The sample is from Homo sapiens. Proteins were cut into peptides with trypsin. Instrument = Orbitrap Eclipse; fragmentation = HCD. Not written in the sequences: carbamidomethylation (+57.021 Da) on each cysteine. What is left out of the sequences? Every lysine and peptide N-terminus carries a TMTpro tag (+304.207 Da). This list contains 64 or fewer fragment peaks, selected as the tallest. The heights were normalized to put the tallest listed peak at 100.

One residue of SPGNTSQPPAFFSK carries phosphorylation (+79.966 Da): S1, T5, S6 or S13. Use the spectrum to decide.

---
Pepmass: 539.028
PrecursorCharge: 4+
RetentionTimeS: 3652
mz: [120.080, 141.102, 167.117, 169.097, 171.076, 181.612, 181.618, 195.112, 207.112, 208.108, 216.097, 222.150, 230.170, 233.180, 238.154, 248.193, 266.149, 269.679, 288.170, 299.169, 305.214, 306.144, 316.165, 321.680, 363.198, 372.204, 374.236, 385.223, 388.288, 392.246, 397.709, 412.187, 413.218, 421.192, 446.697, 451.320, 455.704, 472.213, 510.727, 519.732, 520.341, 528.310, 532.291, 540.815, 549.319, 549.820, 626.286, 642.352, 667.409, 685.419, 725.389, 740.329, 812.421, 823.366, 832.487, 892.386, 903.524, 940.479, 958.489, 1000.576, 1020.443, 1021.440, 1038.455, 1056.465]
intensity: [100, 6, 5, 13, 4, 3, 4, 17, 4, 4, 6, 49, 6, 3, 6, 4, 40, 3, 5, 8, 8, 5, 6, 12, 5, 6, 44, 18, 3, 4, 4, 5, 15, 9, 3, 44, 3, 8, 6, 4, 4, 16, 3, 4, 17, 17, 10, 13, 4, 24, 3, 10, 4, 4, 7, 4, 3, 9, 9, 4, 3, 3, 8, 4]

The site is S1, and the peptide is written S(ph)PGNTSQPPAFFSK. Checked against b1 at 472.213, b3 at 626.286 and b4 at 740.329: S1 fits, no fit for T5. Agreement with b1 at 472.213, b3 at 626.286 and b4 at 740.329 is found for S1 but not for S6. Agreement with y7(2+) at 549.319, b3 at 626.286 and y3 at 685.419 is found for S1 but not for S13.

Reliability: confident, 99%
Ions assigned: y1 at 451.32; y2(2+) at 269.68; y3 at 685.42; y4 at 832.49; y5 at 903.52; y6 at 1000.58; y7(2+) at 549.32; b1 at 472.21; b3 at 626.29; b4 at 740.33; b7 at 1056.47; y2-H2O at 520.34; y3-H2O at 667.41; b3-H3PO4 at 528.31; b4-H3PO4 at 642.35; b5-H2O at 823.37; b7-H3PO4 at 958.49; b7-H2O at 1038.46; internal PA-CO at 141.10; internal PP-CO at 167.12; internal PA at 169.10; internal PP at 195.11; internal NT at 216.10; internal PPA at 266.15; internal PAF at 316.17; internal PPAF at 413.22; imm(F) at 120.08; intact tag at 305.21; y7(2+)+i at 549.82